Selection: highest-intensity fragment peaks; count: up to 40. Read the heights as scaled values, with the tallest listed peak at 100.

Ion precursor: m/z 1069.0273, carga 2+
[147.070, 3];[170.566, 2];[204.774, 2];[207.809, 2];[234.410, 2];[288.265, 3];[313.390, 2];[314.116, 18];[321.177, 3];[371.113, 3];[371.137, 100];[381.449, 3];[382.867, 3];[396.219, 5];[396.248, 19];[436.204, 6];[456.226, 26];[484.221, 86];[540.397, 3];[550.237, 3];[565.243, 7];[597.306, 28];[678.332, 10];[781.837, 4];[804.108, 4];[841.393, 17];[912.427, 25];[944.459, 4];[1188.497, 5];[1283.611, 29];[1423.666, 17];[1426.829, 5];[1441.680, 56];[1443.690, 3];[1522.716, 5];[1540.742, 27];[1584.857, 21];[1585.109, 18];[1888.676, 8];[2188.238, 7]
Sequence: C[+39.9949]AVGLIVGTGTNVAYIEDSSK
Confidence: 0.70
Other possibilities: another sequence or form (0.30)
Fragment annotation:
[147.070, 3] <?>;[170.566, 2] <?>;[204.774, 2] <?>;[207.809, 2] <?>;[234.410, 2] <?>;[288.265, 3] <?>;[313.390, 2] <?>;[314.116, 18] <b3>;[321.177, 3] <y3>;[371.113, 3] <?>;[371.137, 100] <b4>;[381.449, 3] <?>;[382.867, 3] <?>;[396.219, 5] <?>;[396.248, 19] <?>;[436.204, 6] <y4>;[456.226, 26] <a5>;[484.221, 86] <b5>;[540.397, 3] <?>;[550.237, 3] <?>;[565.243, 7] <y5>;[597.306, 28] <b6>;[678.332, 10] <y6>;[781.837, 4] <?>;[804.108, 4] <?>;[841.393, 17] <y7>;[912.427, 25] <y8>;[944.459, 4] <?>;[1188.497, 5] <?>;[1283.611, 29] <y12>;[1423.666, 17] <y14-H2O>;[1426.829, 5] <?>;[1441.680, 56] <y14>;[1443.690, 3] <?>;[1522.716, 5] <?>;[1540.742, 27] <y15>;[1584.857, 21] <?>;[1585.109, 18] <?>;[1888.676, 8] <?>;[2188.238, 7] <?>

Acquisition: The sample material stems from Schistosoma mansoni. Protease: trypsin. Spectra were acquired on Q Exactive HF.